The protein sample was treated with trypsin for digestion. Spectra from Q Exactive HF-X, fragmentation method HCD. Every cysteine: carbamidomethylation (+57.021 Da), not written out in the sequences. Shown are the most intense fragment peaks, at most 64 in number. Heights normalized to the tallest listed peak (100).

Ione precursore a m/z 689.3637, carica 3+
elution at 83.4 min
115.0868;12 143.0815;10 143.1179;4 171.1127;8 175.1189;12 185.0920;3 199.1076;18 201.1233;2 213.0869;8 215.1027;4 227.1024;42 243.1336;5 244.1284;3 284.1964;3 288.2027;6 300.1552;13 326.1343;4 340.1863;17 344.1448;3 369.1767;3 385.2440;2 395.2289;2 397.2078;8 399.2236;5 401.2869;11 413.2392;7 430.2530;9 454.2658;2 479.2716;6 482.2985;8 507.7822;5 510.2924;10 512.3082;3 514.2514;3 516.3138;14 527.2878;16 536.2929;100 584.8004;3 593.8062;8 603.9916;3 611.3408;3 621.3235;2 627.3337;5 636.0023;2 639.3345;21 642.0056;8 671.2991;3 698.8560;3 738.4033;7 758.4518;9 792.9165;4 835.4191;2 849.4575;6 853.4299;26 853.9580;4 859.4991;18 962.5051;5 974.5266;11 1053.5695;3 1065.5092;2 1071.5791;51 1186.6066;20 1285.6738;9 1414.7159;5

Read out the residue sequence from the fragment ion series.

For the precursor at m/z 689.3637 in charge state 3+, the neutral mass is 2065.069 Da.

Start at 19.018 (water plus a proton) and follow the y series from the C-terminus:
y1 175.1189: +156.1011 = R
y2 288.2027: +113.0838 = L/I
y3 401.2869: +113.0842 = L/I
y4 516.3138: +115.0269 = D
y? 758.4518: +242.1380 = a gap that could be E + L/I, or K + N
y? 859.4991: +101.0473 = T
y? 974.5266: +115.0275 = D
y? 1071.5791: +97.0525 = P
y? 1186.6066: +115.0275 = D
y? 1285.6738: +99.0672 = V
y? 1414.7159: +129.0421 = E
Gap between the last y ion and the whole peptide (MH+): 651.36 = residues left unassigned

Reading from the N-terminal end, the b series starts at a proton (1.007):
b2 143.0815: +142.0742 = a gap consistent with A + A
b4 369.1767: +226.0952 = a gap that could be E + P

The complement of y 1414.7159 lies 283.19 from b 369.1767: residues left unassigned

Putting the steps together: <gap 142.0742><gap 226.0952><gap 283.19>EVDPDT<gap 242.1380>DLLR. This is not a full sequence. Any L could be I.

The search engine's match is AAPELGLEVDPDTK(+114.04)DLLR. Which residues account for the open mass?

AA weighs 142.074, for the gap of 142.0742.
PE weighs 226.095, for the gap of 226.0952.
LGL weighs 283.190, for the gap of 283.19.
K(+114.04) weighs 242.138, for the gap of 242.1380.
Its calculated mass is 2065.069 Da, and the precursor gives 2065.069.

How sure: firm
Matched peaks: y8 2+ 536.2929, y8 1071.5791, PE internal 227.1024, PELGLE internal 639.3345, y9 1186.6066, PE-CO internal 199.1076, y6 859.4991, PEL internal 340.1863, y8-H2O 2+ 527.2878, y4 516.3138, ELG internal 300.1552, y1 175.1189, a2 115.0868, y7 974.5266, y3 401.2869, PELGL internal 510.2924, b2 143.0815, y6 2+ 430.2530, y10 1285.6738, y5 758.4518, DP internal 213.0869, LG internal 171.1127, PELG internal 397.2078, y9 2+ 593.8062, y16 3+ 642.0056, ELGL internal 413.2392, y14 2+ 849.4575, y2 288.2027, y16 2+ 962.5051, y11 1414.7159, GLEV internal 399.2236, EL internal 243.1336, y13 2+ 792.9165, VD internal 215.1027, EVD-H2O internal 326.1343, LG-CO internal 143.1179, PDTK(+114.04)D internal 671.2991, y8-H2O 1053.5695, b4 369.1767, DP-CO internal 185.0920, y9-H2O 2+ 584.8004, EVD internal 344.1448, y11-H2O 2+ 698.8560, LGL internal 284.1964